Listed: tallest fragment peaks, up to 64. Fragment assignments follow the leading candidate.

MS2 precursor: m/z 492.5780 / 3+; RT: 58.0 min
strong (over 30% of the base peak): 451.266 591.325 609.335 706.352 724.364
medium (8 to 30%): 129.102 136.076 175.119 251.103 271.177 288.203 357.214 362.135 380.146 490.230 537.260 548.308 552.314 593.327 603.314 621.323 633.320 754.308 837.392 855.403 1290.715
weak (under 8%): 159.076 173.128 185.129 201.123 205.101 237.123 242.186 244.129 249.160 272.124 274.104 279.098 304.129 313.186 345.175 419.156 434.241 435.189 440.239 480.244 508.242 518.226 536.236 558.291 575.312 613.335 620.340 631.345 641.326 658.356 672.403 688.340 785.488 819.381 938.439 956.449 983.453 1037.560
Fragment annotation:
y1: 175.119
y2: 288.203
y3: 451.266
y4: 552.314
y5: 609.335
y6: 724.364
y7: 855.403
y8: 956.449
b2: 242.186
b3: 357.214
b5: 621.323
y2-NH3: 271.177
y3-NH3: 434.241
y5-H2O: 591.325
y6-H2O: 706.352
y7-H2O: 837.392
y8-H2O: 938.439
b5-H2O: 603.314
a5: 593.327
int(GT): 159.076
int(KD): 244.129
int(DY-CO): 251.103
int(DGT): 274.104
int(DY): 279.098
int(DYT-H2O): 362.135
int(DYT): 380.146
int(KDYT): 508.242
Y immonium: 136.076
Top hit: LKDYTMDGTYIR 99%
Modified residues: none
Formula: C65H102N16O21S
Theoretical neutral mass: 1474.7126 Da
Precursor mass error: -0.3 ppm
Matched intensity: 73%
Bonds covered: 10 of 11
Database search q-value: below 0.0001
Observed mass: 1474.712 Da

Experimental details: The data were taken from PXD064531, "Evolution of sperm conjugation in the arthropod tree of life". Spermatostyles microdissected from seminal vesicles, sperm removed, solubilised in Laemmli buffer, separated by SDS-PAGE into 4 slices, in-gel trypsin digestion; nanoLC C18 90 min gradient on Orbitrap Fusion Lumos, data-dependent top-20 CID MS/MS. Digestion of the proteins employed trypsin. The instrument in this experiment was Orbitrap Fusion Lumos.